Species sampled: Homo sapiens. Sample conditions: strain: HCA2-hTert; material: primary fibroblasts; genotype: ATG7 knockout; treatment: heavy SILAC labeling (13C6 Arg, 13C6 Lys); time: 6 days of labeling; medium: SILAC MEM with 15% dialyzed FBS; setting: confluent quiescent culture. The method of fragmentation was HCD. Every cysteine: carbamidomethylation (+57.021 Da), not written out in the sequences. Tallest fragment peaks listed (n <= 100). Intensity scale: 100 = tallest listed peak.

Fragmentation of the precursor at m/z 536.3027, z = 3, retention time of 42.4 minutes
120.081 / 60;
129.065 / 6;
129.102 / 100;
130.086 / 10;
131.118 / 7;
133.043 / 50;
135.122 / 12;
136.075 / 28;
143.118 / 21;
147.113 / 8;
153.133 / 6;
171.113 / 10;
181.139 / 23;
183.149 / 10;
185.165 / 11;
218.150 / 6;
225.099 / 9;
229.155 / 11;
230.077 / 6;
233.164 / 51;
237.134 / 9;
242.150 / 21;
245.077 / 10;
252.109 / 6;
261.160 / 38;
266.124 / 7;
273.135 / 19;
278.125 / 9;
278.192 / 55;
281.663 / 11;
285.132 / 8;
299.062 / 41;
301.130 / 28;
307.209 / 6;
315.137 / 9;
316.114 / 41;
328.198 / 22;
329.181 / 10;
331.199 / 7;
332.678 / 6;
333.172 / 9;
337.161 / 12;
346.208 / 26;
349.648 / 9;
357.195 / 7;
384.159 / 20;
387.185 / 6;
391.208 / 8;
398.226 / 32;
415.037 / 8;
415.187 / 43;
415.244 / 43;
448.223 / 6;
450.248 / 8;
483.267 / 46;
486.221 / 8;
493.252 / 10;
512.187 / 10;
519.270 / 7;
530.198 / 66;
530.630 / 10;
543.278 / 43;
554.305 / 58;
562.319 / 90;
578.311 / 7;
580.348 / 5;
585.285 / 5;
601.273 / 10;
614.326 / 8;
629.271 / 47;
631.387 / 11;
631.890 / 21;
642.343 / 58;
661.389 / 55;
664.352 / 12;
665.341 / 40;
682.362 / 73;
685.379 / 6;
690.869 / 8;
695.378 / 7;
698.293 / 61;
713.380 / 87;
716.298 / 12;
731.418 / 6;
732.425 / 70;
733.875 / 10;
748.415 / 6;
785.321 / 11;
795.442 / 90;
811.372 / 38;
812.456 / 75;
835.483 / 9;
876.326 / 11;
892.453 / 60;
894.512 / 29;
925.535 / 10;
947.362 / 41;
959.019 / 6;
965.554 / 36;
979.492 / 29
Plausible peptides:
#1 KVDEAVAVLQAHQAK	99%
PTMs: none; Chemical formula: C70H119N21O22; Backbone bonds with an ion: 10 of 14; Precursor neutral mass: 1605.886 Da
What each peak is: y1-H2O 129.102, y1-NH3 130.086, y1 147.113, y2 218.150, internal-AVA 242.150, internal-DEA 316.114, y3-H2O 328.198, y3-NH3 329.181, y6-NH3 2+ 333.172, internal-QAH 337.161, y3 346.208, b7 2+ 357.195, y7 2+ 398.226, internal-LQAH 450.248, y4 483.267, precursor-NH3 3+ 530.630, b5 543.278, y5 554.305, b6 642.343, y6-NH3 665.341, y6 682.362, b13 2+ 695.378, b7 713.380, y7 795.442, b8 812.456, y8 894.512, b9 925.535, y9 965.554